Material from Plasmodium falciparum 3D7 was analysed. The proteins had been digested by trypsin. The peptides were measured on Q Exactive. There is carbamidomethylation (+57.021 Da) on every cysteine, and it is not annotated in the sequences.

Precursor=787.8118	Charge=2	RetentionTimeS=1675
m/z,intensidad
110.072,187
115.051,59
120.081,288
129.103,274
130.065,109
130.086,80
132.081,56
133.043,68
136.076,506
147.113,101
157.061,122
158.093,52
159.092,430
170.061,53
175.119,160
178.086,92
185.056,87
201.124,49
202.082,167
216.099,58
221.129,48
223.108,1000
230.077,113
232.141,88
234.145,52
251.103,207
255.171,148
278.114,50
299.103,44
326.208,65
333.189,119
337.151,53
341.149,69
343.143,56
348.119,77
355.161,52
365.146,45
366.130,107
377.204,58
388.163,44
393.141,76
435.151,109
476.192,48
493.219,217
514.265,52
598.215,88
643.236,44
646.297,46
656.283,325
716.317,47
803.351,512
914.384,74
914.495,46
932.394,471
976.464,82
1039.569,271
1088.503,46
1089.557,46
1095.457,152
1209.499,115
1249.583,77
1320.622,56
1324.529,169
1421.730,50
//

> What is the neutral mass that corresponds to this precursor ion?
The calculation (m/z − 1.00728) × 2 returns 1573.609 Da.

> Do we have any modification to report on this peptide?
Negative.

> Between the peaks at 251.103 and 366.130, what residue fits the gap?
Taking the difference yields 115.027, in agreement with aspartate (D), residue mass 115.027.

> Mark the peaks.
223.108	a2
803.351	y6
136.076	imm(Y)
932.394	y7
656.283	y5
120.081	imm(F)
493.219	y4
251.103	b2
1324.529	y10
202.082	internal DN-28
175.119	y1
1095.457	y8
333.189	y3
1209.499	y9
230.077	internal DN
366.130	b3
232.141	y2
348.119	b3-18
393.141	internal YDN
914.384	y7-18
133.043	imm(C(cam))
158.093	y1-17
278.114	internal NY
476.192	y4-17
643.236	b5

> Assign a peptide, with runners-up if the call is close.
SYDNYEFYCTGR
Chance of being right: 0.99

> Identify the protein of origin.
DUF1682 domain-containing protein (PF3D7_0318900, O77369), residues 138 to 149.

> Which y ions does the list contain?
y1, y2, y3, y4, y5, y6, y7, y8, y9 and y10.

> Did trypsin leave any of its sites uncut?
Zero missed sites.

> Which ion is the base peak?
The peak at m/z 223.108 belongs to a2, i.e. the first 2 residues (SY), charge 1+, minus CO.